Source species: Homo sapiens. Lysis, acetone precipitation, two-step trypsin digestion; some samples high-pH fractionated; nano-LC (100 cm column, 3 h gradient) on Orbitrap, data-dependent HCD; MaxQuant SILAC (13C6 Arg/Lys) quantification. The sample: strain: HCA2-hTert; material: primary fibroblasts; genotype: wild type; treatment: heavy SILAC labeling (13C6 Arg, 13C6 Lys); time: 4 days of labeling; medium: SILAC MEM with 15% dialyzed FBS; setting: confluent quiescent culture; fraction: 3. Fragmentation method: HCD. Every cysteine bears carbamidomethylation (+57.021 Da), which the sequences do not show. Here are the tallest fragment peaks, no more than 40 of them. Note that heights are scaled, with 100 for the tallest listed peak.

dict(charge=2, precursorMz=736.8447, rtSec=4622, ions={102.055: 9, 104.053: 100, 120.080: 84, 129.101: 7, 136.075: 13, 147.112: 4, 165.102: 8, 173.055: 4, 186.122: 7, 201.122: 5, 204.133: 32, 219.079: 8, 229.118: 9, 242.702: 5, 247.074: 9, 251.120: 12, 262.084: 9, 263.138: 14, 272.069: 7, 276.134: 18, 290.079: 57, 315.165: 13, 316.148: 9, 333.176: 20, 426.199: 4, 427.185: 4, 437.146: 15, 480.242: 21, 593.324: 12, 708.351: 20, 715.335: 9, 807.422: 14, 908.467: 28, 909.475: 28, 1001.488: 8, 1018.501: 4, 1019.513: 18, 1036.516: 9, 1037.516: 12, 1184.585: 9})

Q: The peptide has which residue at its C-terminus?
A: Lysine, K.

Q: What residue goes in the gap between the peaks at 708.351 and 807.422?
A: The interval measures 99.071 and matches valine (V), residue mass 99.068.

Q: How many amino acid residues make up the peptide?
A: Peptide length = 12 residues.

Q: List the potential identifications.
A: (carb)-DMFQTVDLFEGK
Probability correct: 90%
Other candidates: none in contention

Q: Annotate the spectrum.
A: 102.055: Imm-E; 104.053: Imm-M; 120.080: Imm-F; 129.101: y1-H2O; 147.112: y1; 186.122: y2-H2O; 201.122: int. TV; 204.133: y2; 229.118: int. DL; 262.084: a2; 272.069: b2-H2O; 276.134: int. FQ; 290.079: b2; 315.165: y3-H2O; 316.148: y3-NH3; 333.176: y3; 437.146: b3; 480.242: y4; 593.324: y5; 708.351: y6; 807.422: y7; 908.467: y8; 909.475: y8 iso1; 1036.516: y9

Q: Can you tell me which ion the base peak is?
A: m/z 104.053 is assigned as Imm-M, that is, the immonium ion of methionine.